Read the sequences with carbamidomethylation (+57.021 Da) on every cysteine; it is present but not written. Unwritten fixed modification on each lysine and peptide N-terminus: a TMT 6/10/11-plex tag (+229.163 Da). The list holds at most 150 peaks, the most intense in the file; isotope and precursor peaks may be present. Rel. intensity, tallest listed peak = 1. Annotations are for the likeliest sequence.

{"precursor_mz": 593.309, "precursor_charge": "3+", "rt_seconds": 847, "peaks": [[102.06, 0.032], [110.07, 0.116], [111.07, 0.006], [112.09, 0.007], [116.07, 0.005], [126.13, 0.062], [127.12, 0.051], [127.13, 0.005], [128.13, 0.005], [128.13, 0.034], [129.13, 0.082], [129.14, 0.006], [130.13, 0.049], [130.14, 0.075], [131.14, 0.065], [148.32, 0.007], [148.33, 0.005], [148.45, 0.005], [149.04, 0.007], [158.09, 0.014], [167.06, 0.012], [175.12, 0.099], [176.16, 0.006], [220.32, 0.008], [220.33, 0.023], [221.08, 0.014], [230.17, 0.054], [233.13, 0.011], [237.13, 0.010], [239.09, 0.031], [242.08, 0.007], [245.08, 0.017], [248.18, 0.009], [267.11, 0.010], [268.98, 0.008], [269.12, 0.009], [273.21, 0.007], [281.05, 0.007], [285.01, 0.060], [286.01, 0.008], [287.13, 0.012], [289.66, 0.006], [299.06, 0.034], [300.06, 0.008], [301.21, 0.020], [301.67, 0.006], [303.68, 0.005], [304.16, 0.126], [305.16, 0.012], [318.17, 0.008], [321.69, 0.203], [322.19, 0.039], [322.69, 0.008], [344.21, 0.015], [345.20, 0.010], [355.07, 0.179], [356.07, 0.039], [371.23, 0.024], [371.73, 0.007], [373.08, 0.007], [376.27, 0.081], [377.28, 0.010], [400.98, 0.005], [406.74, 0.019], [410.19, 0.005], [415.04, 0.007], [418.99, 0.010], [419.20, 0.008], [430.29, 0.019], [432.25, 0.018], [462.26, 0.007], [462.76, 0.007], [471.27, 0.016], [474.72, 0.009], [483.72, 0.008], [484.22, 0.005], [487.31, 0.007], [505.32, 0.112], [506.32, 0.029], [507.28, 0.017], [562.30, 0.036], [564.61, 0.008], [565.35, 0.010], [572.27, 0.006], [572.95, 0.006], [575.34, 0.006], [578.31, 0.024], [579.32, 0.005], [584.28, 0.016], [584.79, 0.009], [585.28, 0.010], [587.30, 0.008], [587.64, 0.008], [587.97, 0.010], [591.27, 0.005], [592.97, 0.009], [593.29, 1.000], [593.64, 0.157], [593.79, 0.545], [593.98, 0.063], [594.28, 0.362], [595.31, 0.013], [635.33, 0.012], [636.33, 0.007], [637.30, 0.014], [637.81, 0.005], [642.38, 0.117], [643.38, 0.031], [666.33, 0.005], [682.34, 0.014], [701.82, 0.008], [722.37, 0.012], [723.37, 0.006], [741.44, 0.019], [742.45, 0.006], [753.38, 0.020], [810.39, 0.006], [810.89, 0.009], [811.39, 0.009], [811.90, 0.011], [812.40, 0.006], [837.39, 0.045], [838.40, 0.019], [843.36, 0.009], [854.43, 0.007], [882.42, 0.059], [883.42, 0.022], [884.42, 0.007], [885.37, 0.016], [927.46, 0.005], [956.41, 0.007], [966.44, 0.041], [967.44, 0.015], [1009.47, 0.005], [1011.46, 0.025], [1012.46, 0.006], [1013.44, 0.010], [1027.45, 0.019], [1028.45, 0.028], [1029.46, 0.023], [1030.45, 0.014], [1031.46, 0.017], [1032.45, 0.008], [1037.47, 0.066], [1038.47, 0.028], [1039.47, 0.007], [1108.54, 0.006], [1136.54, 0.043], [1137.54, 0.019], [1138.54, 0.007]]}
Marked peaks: y1 +K = 376.27; y2 +E = 505.32; y3 +H = 642.38; y3^2 = 321.69; y4 +V = 741.44; y4^2 = 371.23; y5^2 +A = 406.74; y6^2 +E = 471.27; y10^2 = 636.33; b1 +N = 344.21; b2 +Y = 507.28; b3 +A = 578.31; b4 +G = 635.33; b5 +S = 722.37; b6 +D = 837.39; b7 +E = 966.44; b8 +A = 1037.47; b9 +V = 1136.54; b10^2 +H = 637.30; b11^2 +E = 701.82; y2-H2O = 487.31; y6-H2O^2 = 462.26; a8 = 1009.47; a9 = 1108.54; parent-H2O^3 = 587.30; int(VH) = 237.13; int(DE) = 245.08; int(HE) = 267.11; E immonium = 102.06; H immonium = 110.07; intact tag = 230.17; reporter ion = 126.13; reporter ion = 127.12; reporter ion = 127.13; reporter ion = 128.13; reporter ion = 128.13; reporter ion = 129.13; reporter ion = 129.14; reporter ion = 130.13; reporter ion = 130.14; reporter ion = 131.14; H immonium M+1 = 111.07; y3^2 M+1 = 322.19; y3^2 M+2 = 322.69; y4^2 M+1 = 371.73; y1 M+1 = 377.28; y6-H2O^2 M+1 = 462.76; y2 M+1 = 506.32; b3 M+1 = 579.32; parent-H2O^3 M+1 = 587.64; parent-H2O^3 M+2 = 587.97; b10^2 M+1 = 637.81; y3 M+1 = 643.38; b5 M+1 = 723.37; y4 M+1 = 742.45; b6 M+1 = 838.40; b7 M+1 = 967.44; b8 M+1 = 1038.47; b8 M+2 = 1039.47; b9 M+1 = 1137.54; b9 M+2 = 1138.54
Sequence: NYAGSDEAVHEK
How sure: firm, 99%
Other candidates: none close
Modifications: only the fixed ones
Chemical formula: C71[13C]8H122N18[15N]2O26
Monoisotopic mass: 1776.9048 Da
Cleavages seen: 11 of 11
Precursor neutral mass: 1776.905 Da
Residues whose order the peaks leave open: none
Further peaks fit a co-eluting peptide: AMYSAEER (2+, m/z 593.29): y1 = 175.12; y2 = 304.16; b2 = 432.25; y5 = 591.27; b3 = 595.31; b4 = 682.34; b5 = 753.38; b6 = 882.42; y7 = 885.37; b7 = 1011.46

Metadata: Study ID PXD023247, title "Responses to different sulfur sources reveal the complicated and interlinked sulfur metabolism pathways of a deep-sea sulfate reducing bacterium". Organism(s): Oceanidesulfovibrio marinus. Conditions of this sample: run type: fraction series; strain: CS1; material: cells. The protein sample was treated with trypsin for digestion. Instrument: Q Exactive Plus; fragmentation: HCD.